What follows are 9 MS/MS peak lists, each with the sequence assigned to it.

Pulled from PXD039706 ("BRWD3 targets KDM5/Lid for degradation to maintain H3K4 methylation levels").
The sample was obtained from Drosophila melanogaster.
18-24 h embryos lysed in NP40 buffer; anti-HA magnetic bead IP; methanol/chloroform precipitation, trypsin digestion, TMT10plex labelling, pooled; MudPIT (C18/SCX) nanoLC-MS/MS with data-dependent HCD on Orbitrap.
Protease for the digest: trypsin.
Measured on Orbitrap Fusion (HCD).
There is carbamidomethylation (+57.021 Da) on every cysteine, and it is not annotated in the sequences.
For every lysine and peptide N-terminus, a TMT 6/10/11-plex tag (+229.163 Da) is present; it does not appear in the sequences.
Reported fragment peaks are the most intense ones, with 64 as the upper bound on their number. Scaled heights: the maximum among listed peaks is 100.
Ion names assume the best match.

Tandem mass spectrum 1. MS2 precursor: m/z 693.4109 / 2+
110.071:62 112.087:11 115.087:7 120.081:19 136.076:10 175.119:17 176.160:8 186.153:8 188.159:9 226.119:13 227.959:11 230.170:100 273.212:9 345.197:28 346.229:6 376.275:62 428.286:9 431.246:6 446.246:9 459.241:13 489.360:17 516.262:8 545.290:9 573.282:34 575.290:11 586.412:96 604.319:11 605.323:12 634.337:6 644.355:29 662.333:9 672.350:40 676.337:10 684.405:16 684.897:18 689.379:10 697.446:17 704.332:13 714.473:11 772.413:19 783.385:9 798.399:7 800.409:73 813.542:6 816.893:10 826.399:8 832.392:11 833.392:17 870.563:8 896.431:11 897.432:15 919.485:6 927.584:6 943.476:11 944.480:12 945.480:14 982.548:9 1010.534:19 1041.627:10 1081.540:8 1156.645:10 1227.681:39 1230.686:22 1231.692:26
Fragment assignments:
| m/z | ion |
|---|---|
| 376.275 | y1 |
| 489.360 | y2 |
| 586.412 | y3 |
| 714.473 | y4 |
| 813.542 | y5 |
| 870.563 | y6 |
| 927.584 | y7 |
| 1041.627 | y8 |
| 345.197 | b1 |
| 459.241 | b2 |
| 516.262 | b3 |
| 573.282 | b4 |
| 672.350 | b5 |
| 800.409 | b6 |
| 697.446 | y4-NH3 |
| 783.385 | b6-NH3 |
| 431.246 | a2 |
| 545.290 | a4 |
| 644.355 | a5 |
| 772.413 | a6 |
| 684.405 | precursor-H2O++ |
| 684.897 | precursor-NH3++ |
| 226.119 | QP internal |
| 230.170 | tag ion |
Peptide: DNGGVQPLK
Confidence in the match: 99%
Next best: -

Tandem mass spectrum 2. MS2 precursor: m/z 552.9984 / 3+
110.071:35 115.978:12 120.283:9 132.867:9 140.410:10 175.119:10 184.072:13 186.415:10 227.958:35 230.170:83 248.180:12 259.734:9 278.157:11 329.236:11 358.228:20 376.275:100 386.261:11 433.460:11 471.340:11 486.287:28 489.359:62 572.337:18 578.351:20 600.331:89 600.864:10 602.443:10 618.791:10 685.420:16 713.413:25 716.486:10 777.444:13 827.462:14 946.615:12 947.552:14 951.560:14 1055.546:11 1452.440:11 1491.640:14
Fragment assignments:
| m/z | ion |
|---|---|
| 376.275 | y1 |
| 489.359 | y2 |
| 602.443 | y3 |
| 716.486 | y4 |
| 358.228 | b1 |
| 486.287 | b2 |
| 600.331 | b3 |
| 713.413 | b4 |
| 827.462 | b5 |
| 1055.546 | b7 |
| 572.337 | a3 |
| 685.420 | a4 |
| 230.170 | tag ion |
Peptide: QQNINNNLIK
Confidence in the match: 99%
Next best: -

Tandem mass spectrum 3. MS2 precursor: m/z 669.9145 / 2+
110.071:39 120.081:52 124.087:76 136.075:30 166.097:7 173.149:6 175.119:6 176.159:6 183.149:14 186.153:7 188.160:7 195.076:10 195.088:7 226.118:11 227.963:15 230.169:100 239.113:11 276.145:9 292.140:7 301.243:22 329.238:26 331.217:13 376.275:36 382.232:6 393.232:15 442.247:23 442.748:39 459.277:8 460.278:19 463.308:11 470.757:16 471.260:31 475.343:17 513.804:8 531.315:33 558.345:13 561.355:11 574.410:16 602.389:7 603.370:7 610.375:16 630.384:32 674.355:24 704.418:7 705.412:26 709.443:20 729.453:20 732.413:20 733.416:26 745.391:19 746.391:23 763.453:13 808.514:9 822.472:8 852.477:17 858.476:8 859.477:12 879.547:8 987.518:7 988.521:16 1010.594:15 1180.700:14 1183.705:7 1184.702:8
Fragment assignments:
| m/z | ion |
|---|---|
| 376.275 | y1 |
| 463.308 | y2 |
| 610.375 | y3 |
| 709.443 | y4 |
| 808.514 | y5 |
| 879.547 | y6 |
| 1010.594 | y7 |
| 329.238 | b1 |
| 460.278 | b2 |
| 531.315 | b3 |
| 630.384 | b4 |
| 729.453 | b5 |
| 301.243 | a1 |
| 602.389 | a4 |
| 120.081 | imm(F) |
| 230.169 | tag ion |
Peptide: VMAVVFSK
Confidence in the match: 99%
Next best: -

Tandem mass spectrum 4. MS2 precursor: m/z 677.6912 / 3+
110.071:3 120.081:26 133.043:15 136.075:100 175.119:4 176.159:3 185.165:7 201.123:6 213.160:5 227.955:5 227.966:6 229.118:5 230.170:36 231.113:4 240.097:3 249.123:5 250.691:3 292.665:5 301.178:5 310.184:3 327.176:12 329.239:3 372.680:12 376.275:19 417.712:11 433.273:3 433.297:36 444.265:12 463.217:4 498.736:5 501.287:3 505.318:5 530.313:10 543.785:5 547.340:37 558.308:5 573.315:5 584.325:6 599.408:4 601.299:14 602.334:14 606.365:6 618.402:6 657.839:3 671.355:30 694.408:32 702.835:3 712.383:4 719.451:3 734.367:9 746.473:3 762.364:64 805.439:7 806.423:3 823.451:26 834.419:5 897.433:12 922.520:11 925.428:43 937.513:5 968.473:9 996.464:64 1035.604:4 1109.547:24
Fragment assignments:
| m/z | ion |
|---|---|
| 376.275 | y1 |
| 433.297 | y2 |
| 547.340 | y3 |
| 694.408 | y4 |
| 823.451 | y5 |
| 922.520 | y6 |
| 1035.604 | y7 |
| 329.239 | b1 |
| 444.265 | b2 |
| 501.287 | b3 |
| 602.334 | b4 |
| 762.364 | b5 |
| 925.428 | b6 |
| 996.464 | b7 |
| 1109.547 | b8 |
| 530.313 | y3-NH3 |
| 805.439 | y5-H2O |
| 806.423 | y5-NH3 |
| 584.325 | b4-H2O |
| 734.367 | a5 |
| 897.433 | a6 |
| 968.473 | a7 |
| 185.165 | LV-CO internal |
| 201.123 | VE-CO internal |
| 213.160 | LV internal |
| 229.118 | VE internal |
| 120.081 | imm(F) |
| 133.043 | imm(C(cam)) |
| 136.075 | imm(Y) |
| 230.170 | tag ion |
Peptide: VDGTCYALVEFNGK
Confidence in the match: 99%
Next best: -

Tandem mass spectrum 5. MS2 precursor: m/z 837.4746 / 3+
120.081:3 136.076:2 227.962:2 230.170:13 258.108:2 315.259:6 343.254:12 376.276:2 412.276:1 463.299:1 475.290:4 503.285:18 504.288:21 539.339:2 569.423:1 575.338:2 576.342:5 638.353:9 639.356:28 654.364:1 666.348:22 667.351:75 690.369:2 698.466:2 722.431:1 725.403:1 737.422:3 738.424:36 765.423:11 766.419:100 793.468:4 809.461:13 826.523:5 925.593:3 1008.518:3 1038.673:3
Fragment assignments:
| m/z | ion |
|---|---|
| 376.276 | y1 |
| 539.339 | y2 |
| 654.364 | y3 |
| 725.403 | y4 |
| 1008.518 | y7 |
| 343.254 | b1 |
| 569.423 | b3 |
| 698.466 | b4 |
| 826.523 | b5 |
| 925.593 | b6 |
| 1038.673 | b7 |
| 315.259 | a1 |
| 136.076 | imm(Y) |
| 230.170 | tag ion |
Peptide: LLLEQVLLYTSPADADYK
Confidence in the match: 90%
Next best: -

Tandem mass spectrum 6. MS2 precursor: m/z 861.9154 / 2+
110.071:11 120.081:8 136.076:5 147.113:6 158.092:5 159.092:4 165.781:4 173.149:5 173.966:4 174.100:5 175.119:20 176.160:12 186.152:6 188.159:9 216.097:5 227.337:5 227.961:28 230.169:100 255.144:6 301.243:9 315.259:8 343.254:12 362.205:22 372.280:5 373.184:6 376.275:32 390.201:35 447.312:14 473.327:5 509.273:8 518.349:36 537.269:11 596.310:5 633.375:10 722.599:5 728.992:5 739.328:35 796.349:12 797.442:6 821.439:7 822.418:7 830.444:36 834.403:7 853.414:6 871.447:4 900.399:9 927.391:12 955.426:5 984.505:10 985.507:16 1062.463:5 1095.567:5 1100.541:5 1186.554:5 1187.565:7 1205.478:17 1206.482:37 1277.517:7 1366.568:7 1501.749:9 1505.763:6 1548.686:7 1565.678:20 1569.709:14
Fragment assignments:
| m/z | ion |
|---|---|
| 376.275 | y1 |
| 447.312 | y2 |
| 518.349 | y3 |
| 633.375 | y4 |
| 984.505 | y7 |
| 1186.554 | y9 |
| 390.201 | b1 |
| 537.269 | b2 |
| 739.328 | b4 |
| 796.349 | b5 |
| 927.391 | b6 |
| 1205.478 | b8 |
| 362.205 | a1 |
| 509.273 | a2 |
| 596.310 | a3 |
| 120.081 | imm(F) |
| 136.076 | imm(Y) |
| 230.169 | tag ion |
| 1187.565 | y9 iso1 |
Peptide: CFSDGMYDAAK
Confidence in the match: 99%
Next best: -

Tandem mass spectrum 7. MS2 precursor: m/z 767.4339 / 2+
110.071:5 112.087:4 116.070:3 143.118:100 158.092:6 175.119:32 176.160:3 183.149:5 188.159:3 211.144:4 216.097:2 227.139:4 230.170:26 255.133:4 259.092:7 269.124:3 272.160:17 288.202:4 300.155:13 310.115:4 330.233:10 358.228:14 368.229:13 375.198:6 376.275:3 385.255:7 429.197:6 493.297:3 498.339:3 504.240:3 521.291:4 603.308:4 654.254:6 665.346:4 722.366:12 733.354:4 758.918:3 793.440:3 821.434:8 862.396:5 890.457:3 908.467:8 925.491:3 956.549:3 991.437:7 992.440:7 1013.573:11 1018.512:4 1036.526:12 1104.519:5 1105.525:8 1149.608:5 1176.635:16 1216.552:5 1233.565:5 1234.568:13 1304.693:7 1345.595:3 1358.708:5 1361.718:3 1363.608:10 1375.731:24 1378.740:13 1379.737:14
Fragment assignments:
| m/z | ion |
|---|---|
| 175.119 | y1 |
| 288.202 | y2 |
| 385.255 | y3 |
| 498.339 | y4 |
| 956.549 | y9 |
| 1013.573 | y10 |
| 1176.635 | y11 |
| 358.228 | b1 |
| 521.291 | b2 |
| 665.346 | b4 |
| 722.366 | b5 |
| 821.434 | b6 |
| 908.467 | b7 |
| 1036.526 | b8 |
| 1149.608 | b9 |
| 158.092 | y1-NH3 |
| 368.229 | y3-NH3 |
| 890.457 | b7-H2O |
| 1018.512 | b8-H2O |
| 330.233 | a1 |
| 493.297 | a2 |
| 793.440 | a6 |
| 758.918 | precursor-NH3++ |
| 112.087 | imm(R-NH3) |
| 230.170 | tag ion |
Peptide: QYGSGVSQLPLR
Confidence in the match: 99%
Next best: -

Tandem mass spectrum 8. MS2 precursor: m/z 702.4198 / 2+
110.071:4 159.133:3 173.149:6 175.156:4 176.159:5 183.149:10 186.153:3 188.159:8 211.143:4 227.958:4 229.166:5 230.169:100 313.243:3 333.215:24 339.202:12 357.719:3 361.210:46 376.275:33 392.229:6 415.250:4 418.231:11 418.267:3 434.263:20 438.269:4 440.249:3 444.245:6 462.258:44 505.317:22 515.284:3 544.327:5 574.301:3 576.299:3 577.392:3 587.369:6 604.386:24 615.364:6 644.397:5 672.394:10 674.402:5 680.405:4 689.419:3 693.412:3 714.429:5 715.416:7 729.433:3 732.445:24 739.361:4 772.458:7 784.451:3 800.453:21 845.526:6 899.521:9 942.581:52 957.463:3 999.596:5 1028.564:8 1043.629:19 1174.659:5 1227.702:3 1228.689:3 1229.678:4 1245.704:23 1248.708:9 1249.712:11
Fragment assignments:
| m/z | ion |
|---|---|
| 376.275 | y1 |
| 505.317 | y2 |
| 604.386 | y3 |
| 732.445 | y4 |
| 845.526 | y5 |
| 942.581 | y6 |
| 1043.629 | y7 |
| 361.210 | b1 |
| 462.258 | b2 |
| 672.394 | b4 |
| 800.453 | b5 |
| 899.521 | b6 |
| 1028.564 | b7 |
| 714.429 | y4-H2O |
| 715.416 | y4-NH3 |
| 357.719 | y4-H2O++ |
| 444.245 | b2-H2O |
| 333.215 | a1 |
| 434.263 | a2 |
| 644.397 | a4 |
| 772.458 | a5 |
| 693.412 | precursor-H2O++ |
| 183.149 | PI-CO internal |
| 211.143 | PI internal |
| 339.202 | PIQ internal |
| 438.269 | PIQV internal |
| 440.249 | TPIQ internal |
| 230.169 | tag ion |
Peptide: MTPIQVEK
Confidence in the match: 99%
Next best: -

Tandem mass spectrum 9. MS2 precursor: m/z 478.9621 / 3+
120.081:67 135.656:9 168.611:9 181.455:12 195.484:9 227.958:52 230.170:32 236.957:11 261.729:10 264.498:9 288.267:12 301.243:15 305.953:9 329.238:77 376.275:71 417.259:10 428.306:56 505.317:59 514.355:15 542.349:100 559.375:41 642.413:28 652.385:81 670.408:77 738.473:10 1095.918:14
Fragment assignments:
| m/z | ion |
|---|---|
| 376.275 | y1 |
| 505.317 | y2 |
| 652.385 | y3 |
| 329.238 | b1 |
| 428.306 | b2 |
| 542.349 | b3 |
| 670.408 | b4 |
| 301.243 | a1 |
| 514.355 | a3 |
| 642.413 | a4 |
| 120.081 | imm(F) |
| 230.170 | tag ion |
Peptide: VVNQLFEK
Confidence in the match: 99%
Next best: -